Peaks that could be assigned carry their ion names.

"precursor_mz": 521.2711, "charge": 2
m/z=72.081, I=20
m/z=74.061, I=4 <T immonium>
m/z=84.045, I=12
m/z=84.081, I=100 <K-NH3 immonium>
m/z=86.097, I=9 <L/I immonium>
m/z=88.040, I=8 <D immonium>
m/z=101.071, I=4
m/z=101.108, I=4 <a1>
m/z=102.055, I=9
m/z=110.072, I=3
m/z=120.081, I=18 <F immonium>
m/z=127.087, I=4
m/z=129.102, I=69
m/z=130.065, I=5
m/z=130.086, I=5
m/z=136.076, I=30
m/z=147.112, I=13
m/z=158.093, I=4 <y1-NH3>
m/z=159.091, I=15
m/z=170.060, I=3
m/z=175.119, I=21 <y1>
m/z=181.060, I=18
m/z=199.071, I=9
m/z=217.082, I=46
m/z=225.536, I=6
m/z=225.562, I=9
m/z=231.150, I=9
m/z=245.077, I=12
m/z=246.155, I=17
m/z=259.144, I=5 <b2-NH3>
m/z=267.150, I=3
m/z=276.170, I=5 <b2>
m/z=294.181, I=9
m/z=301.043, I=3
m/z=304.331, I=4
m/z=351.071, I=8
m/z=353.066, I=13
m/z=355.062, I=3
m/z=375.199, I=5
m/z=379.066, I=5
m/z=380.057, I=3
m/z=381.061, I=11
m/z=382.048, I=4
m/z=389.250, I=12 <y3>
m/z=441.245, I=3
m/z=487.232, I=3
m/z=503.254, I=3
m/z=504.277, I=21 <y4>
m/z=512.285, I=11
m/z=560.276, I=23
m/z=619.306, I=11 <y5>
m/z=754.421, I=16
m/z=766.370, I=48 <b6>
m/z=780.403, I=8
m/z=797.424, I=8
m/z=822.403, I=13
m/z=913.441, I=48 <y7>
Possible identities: {"KFFDDLTR": 0.99}
PTMs: none
Elemental formula: C48H72N12O14
Monoisotopic mass: 1040.5291 Da
Share of listed intensity explained: 40%
Precursor neutral mass: 1040.528 Da

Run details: Digest: trypsin. Mass spectrometer Q Exactive HF, fragmentation HCD.